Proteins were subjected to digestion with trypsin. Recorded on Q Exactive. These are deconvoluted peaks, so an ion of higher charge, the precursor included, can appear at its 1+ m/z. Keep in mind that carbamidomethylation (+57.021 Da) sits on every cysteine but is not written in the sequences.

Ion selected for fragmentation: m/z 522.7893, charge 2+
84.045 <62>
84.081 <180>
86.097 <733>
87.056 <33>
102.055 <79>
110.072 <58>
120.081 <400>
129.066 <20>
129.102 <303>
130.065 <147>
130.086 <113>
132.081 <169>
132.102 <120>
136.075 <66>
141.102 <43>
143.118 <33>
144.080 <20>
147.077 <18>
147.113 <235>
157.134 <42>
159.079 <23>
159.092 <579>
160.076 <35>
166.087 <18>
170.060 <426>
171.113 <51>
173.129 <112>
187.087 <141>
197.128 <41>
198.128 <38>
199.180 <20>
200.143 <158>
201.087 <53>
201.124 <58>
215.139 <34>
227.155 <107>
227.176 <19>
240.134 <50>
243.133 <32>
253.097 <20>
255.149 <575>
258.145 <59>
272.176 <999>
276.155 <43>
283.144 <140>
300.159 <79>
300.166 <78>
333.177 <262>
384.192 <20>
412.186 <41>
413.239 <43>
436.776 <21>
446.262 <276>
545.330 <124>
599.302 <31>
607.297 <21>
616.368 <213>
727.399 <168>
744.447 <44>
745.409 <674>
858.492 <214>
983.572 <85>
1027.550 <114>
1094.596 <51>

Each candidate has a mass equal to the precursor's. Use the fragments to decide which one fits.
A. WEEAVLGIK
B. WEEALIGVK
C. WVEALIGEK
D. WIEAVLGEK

(D)
Tally of matched b and y ions: 2 for A, 2 for B, 5 for C and 8 for D.

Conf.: almost certain
Marked peaks: {"y1": 147.113, "y2": 276.155, "y3": 333.177, "y4": 446.262, "y5": 545.330, "y6": 616.368, "y7": 745.409, "y8": 858.492, "y1-H2O": 129.102, "y1-NH3": 130.086, "y2-H2O": 258.145, "y7-H2O": 727.399, "a2": 272.176, "int(AV-CO)": 143.118, "int(AV)": 171.113, "int(EA)": 201.087, "int(IE-CO)": 215.139, "int(IE)": 243.133, "int(IEAV)": 413.239, "imm. E-H2O": 84.045, "imm. K-NH3": 84.081, "imm. L/I": 86.097, "imm. E": 102.055, "imm. W": 159.092}